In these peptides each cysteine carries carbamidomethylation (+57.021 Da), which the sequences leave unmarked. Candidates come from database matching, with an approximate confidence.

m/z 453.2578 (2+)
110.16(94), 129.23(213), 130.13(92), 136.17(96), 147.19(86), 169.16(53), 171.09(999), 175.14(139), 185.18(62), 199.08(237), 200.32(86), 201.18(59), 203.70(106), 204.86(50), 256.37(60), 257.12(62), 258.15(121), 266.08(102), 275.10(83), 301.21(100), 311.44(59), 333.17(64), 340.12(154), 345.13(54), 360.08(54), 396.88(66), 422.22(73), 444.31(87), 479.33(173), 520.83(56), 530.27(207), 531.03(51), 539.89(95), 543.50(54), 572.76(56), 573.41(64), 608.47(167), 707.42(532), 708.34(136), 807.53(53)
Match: VVVEGFQK
Probability correct: 99%
Close rivals: none close
Intensity explained: 58%; Bond coverage: 6 of 7; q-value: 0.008; Measured neutral mass: 904.501 Da
Fragment annotation:
y(1)	147.19
y(2)	275.10
y(3)	422.22
y(4)	479.33
y(5)	608.47
y(6)	707.42
b(2)	199.08
y(1)-18	129.23
y(2)-18	257.12
y(2)-17	258.15
a(2)	171.09
precursor-18^2	444.31
y(6) 13C	708.34

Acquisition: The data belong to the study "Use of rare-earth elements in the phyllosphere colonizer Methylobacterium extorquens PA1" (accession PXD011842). The sample originates from Methylorubrum extorquens PA1. The study examines how rare-earth elements such as La3+ regulate methanol dehydrogenases and other proteins in the phyllosphere bacterium Methylobacterium extorquens PA1. Proteomes of bacteria recovered from Arabidopsis thaliana leaves (in planta) were compared with those of bacteria grown on plates, and La3+-regulated proteins were identified in defined media. Experimental condition: strain: PA1; material: bacterial cells. Proteins were subjected to digestion with trypsin. Instrument: Orbitrap Fusion (fragmentation by HCD). Low-resolution MS/MS; allow 0.5 m/z on fragment masses.